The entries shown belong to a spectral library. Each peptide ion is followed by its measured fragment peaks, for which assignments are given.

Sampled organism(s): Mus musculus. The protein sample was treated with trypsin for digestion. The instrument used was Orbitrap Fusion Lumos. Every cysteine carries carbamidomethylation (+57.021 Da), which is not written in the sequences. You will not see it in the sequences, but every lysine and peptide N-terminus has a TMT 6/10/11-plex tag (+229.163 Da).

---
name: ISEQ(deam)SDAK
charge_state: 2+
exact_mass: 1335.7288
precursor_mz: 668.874
mz: [120.08, 136.08, 145.10, 155.08, 158.09, 173.09, 173.15, 175.12, 175.16, 176.16, 188.16, 229.17, 230.17, 239.18, 246.16, 249.16, 273.21, 277.16, 301.21, 315.26, 343.26, 361.03, 376.28, 383.22, 387.25, 421.15, 430.29, 444.76, 446.27, 447.31, 486.29, 492.18, 531.33, 559.33, 559.79, 572.32, 625.31, 649.37, 651.82, 660.38, 660.82, 685.40, 688.37, 717.37, 732.45, 778.42, 817.36, 887.46, 888.40, 890.43, 905.42, 907.46, 925.96, 961.47, 989.45, 994.49, 1060.49, 1107.57, 1162.60, 1164.61, 1178.62, 1179.61, 1181.62, 1182.62]
intensity: [6, 51, 5, 4, 6, 4, 6, 31, 4, 7, 9, 5, 100, 4, 4, 36, 4, 13, 6, 24, 21, 4, 21, 20, 7, 4, 7, 6, 8, 40, 4, 4, 5, 8, 6, 9, 8, 6, 4, 4, 30, 14, 5, 5, 4, 4, 8, 5, 4, 20, 4, 5, 5, 4, 7, 17, 12, 6, 4, 4, 11, 20, 12, 15]
assignment: [null, null, null, null, null, null, null, null, null, null, null, null, "tag ion", null, null, null, null, null, null, "a1", "b1", null, "y1", null, null, null, "b2", null, null, "y2", null, null, "a3", "b3", null, null, null, "y4", null, "a4", null, null, "b4", null, null, "y5", null, null, null, "b6", null, "y6", null, "b7", null, "y7", null, null, null, null, null, null, null, null]
Confidence: 0.99

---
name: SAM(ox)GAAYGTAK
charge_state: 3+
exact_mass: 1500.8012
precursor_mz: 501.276
mz: [136.08, 173.15, 175.12, 176.16, 184.11, 188.16, 207.11, 221.09, 222.14, 230.17, 237.17, 247.20, 248.18, 268.14, 272.17, 272.19, 294.19, 296.65, 300.17, 301.24, 317.20, 329.24, 332.17, 360.25, 376.28, 388.24, 430.29, 447.31, 458.28, 471.28, 473.33, 528.30, 529.32, 535.28, 544.37, 548.36, 564.30, 571.34, 586.34, 587.37, 592.30, 599.34, 605.38, 632.40, 635.34, 641.35, 642.38, 644.38, 655.40, 659.36, 663.33, 670.37, 673.41, 706.38, 734.37, 750.44, 768.45, 772.48, 821.47, 839.48, 843.51, 844.51, 846.53, 847.52]
intensity: [100, 5, 5, 5, 3, 6, 7, 5, 4, 93, 3, 3, 13, 29, 17, 7, 19, 18, 4, 15, 8, 14, 4, 3, 58, 29, 6, 45, 32, 5, 49, 25, 21, 9, 18, 16, 4, 16, 4, 30, 75, 31, 48, 4, 17, 4, 7, 3, 5, 4, 45, 25, 17, 11, 39, 11, 9, 9, 4, 4, 18, 27, 17, 18]
assignment: ["immonium Y", null, null, null, null, null, null, "int. YG", null, "tag ion", null, null, null, null, null, null, "y4-H2O++", null, null, null, "b1", null, null, "a2", "y1", "b2", "y2-NH3", "y2", null, "b3-CH4SO", null, "b4-CH4SO", null, "b3", null, "y3", "a4", null, null, "y4-H2O", "b4", "b5-CH4SO", "y4", null, "a5", null, null, null, null, null, "b5", "b6-CH4SO", null, "a6", "b6", "y5-H2O", "y5", null, "y6-H2O", "y6", null, null, null, null]
Confidence: 0.99